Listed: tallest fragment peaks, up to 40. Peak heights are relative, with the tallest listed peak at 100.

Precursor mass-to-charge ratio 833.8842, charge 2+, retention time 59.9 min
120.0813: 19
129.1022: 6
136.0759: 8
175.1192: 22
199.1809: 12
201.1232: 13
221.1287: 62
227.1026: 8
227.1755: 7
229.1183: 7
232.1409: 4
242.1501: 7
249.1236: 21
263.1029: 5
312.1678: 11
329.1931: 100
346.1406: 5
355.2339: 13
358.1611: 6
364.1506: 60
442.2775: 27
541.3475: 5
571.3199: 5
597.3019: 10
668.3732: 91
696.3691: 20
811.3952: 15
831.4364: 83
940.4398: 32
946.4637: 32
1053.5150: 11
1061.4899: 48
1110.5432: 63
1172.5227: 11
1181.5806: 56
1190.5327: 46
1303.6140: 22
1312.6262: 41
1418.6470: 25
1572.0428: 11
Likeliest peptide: TFDLEDDYPEIPGR
Confidence in the match: very strong
Modified residues: none; Chemical formula: C74H107N17O27; Monoisotopic mass: 1665.7522 Da; Bond coverage: 12 of 13; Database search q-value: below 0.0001; Protein: Hypotheticial protein (G4VN09); Protein's organism: Schistosoma mansoni; Order not fixed by the main ion series: T1-F2
Annotation:
- immonium F, 120.08
- immonium Y, 136.08
- y1, 175.12
- int DL-CO, 201.12
- a2, 221.13
- int PE, 227.10
- int DL, 229.12
- y2, 232.14
- b2, 249.12
- int FD, 263.10
- y3-NH3, 312.17
- y3, 329.19
- b3-H2O, 346.14
- int DLE, 358.16
- b3, 364.15
- y4, 442.28
- y5, 571.32
- y6, 668.37
- y7, 831.44
- y8, 946.46
- y9, 1061.49
- y10-H2O, 1172.52
- y10, 1190.53
- y11, 1303.61
- y12, 1418.65
Apparently also in the isolation window: LLQMAGIEDVYTSAR (2+), giving b2 227.18, b3 355.23, y5 597.30, y6 696.37, y7 811.40, y8 940.44, y9 1053.52, y10 1110.54, y11 1181.58, y12 1312.63

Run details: Sample organism: Schistosoma mansoni. The sample: material: esophageal fragment; time: adult, 45 days after mouse infection. Peptides were generated by digestion with trypsin.